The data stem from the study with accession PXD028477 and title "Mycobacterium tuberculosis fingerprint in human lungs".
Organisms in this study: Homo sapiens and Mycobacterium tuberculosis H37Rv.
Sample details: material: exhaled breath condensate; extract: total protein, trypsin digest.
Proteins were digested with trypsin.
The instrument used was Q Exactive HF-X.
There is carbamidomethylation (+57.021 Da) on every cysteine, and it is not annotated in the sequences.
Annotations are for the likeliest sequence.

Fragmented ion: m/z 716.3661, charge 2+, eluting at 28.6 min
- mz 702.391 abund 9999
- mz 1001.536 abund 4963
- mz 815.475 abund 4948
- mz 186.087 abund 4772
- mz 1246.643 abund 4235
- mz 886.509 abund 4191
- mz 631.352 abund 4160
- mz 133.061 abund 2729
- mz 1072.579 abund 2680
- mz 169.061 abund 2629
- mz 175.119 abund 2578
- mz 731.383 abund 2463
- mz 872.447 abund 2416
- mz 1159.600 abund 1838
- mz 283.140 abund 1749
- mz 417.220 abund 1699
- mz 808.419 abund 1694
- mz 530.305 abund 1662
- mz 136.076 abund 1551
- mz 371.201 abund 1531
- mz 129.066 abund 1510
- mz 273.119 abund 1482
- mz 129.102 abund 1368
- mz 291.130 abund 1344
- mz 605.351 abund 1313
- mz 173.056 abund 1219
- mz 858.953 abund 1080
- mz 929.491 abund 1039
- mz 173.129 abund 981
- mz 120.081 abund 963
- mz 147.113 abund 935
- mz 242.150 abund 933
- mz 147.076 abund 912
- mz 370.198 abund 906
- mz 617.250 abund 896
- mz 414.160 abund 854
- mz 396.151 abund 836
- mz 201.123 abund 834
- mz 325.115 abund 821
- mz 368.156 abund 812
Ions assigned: y1 +R = 175.119, y3 +QN = 417.220, y4 +L = 530.305, y5 +T = 631.352, y6 +A = 702.391, y7 +I = 815.475, y8 +A = 886.509, y9 +D = 1001.536, y10 +A = 1072.579, y11 +S = 1159.600, y12 +S = 1246.643, b2 +GQ = 186.087, b3 +S = 273.119, b7 = 617.250, b2-17 = 169.061, b5-17 = 414.160, internal LQ = 242.150
Candidate sequences:
* GQSSADAIATLQNR, 0.99
Formula: C57H98N20O23 | Monoisotopic mass: 1430.7114 Da | Mass error: +4.4 ppm | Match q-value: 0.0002 | Organism: Mycobacterium tuberculosis | Measured neutral mass: 1430.718 Da | Order taken from the database: G1-Q2, Q12-N13